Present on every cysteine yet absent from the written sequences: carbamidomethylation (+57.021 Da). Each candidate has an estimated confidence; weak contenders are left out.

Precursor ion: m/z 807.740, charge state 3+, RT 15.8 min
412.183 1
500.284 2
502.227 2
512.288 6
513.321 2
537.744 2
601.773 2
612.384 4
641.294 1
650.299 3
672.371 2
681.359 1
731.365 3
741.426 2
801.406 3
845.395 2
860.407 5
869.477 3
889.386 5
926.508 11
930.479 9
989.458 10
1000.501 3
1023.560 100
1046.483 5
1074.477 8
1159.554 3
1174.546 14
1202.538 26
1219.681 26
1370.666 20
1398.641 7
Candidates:
* GTRPGPYCGGAQPVPGGAEVGLPAR: highly likely, 90%
Modifications: only the fixed ones
Matched intensity: 74%
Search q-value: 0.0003
Protein's organism: Toxoplasma gondii
Measured neutral mass: 2420.198 Da
Order not fixed by the main ion series: G1-G10, G17-A18, V20-R25
Matched peaks: 612.384 y6, 741.426 y7, 869.477 y9, 926.508 y10, 1023.560 y11, 512.288 y11^2, 1219.681 y13, 502.227 b10^2, 1074.477 b11, 537.744 b11^2, 1202.538 b12, 601.773 b12^2, 650.299 b13^2, 641.294 b13-H2O^2, 1046.483 a11, 1174.546 a12, 412.183 internal-PGGAE

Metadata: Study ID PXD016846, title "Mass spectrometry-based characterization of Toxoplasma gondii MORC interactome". Species listed for the study: Toxoplasma gondii RH and Toxoplasma gondii PRU. Anti-FLAG M2 affinity purification of HA-Flag-MORC from parasite extracts, FLAG peptide elution, optional Superose 6 size exclusion, gel bands excised, in-gel trypsin digestion, nanoLC C18 25-min gradient, Orbitrap Velos Pro (RH) or Q Exactive Plus (Pru) MS/MS. Sample details: genotype: HA-Flag-tagged MORC, ku80 knockout; material: parasite cell extract, affinity purified eluate gel band; treatment: anti-FLAG pull-down of MORC. Enzymatic digestion was performed using trypsin.